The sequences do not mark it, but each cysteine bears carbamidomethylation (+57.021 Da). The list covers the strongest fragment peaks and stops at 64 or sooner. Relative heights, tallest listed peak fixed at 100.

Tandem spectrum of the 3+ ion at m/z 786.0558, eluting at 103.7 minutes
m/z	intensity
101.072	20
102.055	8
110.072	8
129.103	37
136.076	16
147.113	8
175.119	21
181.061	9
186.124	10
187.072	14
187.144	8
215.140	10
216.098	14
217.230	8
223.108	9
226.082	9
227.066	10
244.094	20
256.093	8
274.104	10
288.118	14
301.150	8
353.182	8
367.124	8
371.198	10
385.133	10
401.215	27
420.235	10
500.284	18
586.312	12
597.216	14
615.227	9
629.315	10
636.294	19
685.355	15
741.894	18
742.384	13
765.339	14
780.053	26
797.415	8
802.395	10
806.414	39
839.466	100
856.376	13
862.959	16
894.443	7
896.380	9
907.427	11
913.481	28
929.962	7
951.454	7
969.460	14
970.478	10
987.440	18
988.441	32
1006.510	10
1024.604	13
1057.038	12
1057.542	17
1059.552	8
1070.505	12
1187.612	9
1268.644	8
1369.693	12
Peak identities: y1 (175.12); y3 (401.22); y4 (500.28); y7 (839.47); y7(2+) (420.24); y11 (1268.64); y12 (1369.69); y12(2+) (685.36); y13(2+) (741.89); y14(2+) (806.41); y15(2+) (862.96); y16(2+) (913.48); y18(2+) (1006.51); y19(2+) (1057.04); b2 (244.09); y14-H2O(2+) (797.42); b2-H2O (226.08); b2-NH3 (227.07); b4-NH3 (385.13); b6-NH3 (615.23); b8-H2O (856.38); b9-H2O (969.46); b10-H2O (1070.51); a1 (101.07); a2 (216.10); p-H2O(3+) (780.05); int GK (186.12); int GE (187.07); int TI-CO (187.14); int TI (215.14); int DTG-H2O (256.09); int DTG (274.10); int TGE (288.12); int DGK (301.15); E immonium (102.06); y19(2+) isotope (1057.54)
Best hit: QDTGETIELTEDGKPLEVPER, probability 99%
Mods: none | Bond coverage: 12 of 20 | Taxon: Homo sapiens | Observed mass: 2355.146 Da | Order not shown by the fragments: Q1-D2, G4-E5, E11-K14, P15-E17, P19-E20

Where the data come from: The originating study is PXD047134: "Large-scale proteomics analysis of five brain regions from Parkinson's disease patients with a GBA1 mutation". The sample is from Homo sapiens. Conditions of this sample: material: brain tissue; clinical group: idiopathic Parkinson's disease. enzyme=trypsin. Instrument: Q Exactive HF, HCD.